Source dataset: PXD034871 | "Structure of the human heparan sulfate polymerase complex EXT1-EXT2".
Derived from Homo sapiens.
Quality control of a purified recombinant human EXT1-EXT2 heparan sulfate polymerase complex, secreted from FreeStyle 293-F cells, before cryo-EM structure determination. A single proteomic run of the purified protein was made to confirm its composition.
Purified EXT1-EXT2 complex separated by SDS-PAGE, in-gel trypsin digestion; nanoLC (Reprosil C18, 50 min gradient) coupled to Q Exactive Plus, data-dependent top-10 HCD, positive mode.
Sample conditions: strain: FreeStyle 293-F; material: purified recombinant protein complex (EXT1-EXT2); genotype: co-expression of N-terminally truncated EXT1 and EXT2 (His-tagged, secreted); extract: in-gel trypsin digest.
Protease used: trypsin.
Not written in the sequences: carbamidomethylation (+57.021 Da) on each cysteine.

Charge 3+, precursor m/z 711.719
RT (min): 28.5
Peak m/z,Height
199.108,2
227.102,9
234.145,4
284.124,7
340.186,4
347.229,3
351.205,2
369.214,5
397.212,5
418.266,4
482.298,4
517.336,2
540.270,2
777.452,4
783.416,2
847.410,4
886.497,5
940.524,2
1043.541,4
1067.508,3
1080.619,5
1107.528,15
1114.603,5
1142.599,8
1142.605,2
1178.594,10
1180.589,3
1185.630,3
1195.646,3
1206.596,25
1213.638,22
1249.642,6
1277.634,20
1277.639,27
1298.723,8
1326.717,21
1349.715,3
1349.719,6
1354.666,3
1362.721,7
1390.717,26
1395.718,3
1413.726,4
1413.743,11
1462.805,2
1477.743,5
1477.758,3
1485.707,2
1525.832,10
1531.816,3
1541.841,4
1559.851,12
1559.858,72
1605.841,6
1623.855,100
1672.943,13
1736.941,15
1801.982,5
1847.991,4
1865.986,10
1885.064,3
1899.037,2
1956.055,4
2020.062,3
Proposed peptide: LGPEIPLAM[Oxidation]DRFPYVALSK
P(correct): 0.99
Runners-up: none found
Calculated monoisotopic mass: 2132.1340 Da
Cleavages seen: 12 of 18
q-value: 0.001
Protein's organism: Homo sapiens
Measured neutral mass: 2132.135 Da
Order taken from the database: G2-P3, P6-L7, A8-M9, R11-F12, P13-Y14, S18-K19
What each peak is: 234.145 [y2], 284.124 [int(GPE)], 340.186 [int(PEI)], 347.229 [y3], 369.214 [a4], 397.212 [b4], 418.266 [y4], 517.336 [y5], 777.452 [y7], 1080.619 [y9], 1195.646 [y10], 1349.719 [y12-CH4SO], 1395.718 [y12-H2O], 1413.726 [y12], 1462.805 [y13-CH4SO], 1559.858 [y14-CH4SO], 1605.841 [y14-H2O], 1623.855 [y14], 1672.943 [y15-CH4SO], 1736.941 [y15], 1801.982 [y16-CH4SO], 1865.986 [y16], 1899.037 [y17-CH4SO], 1956.055 [y18-CH4SO], 2020.062 [y18]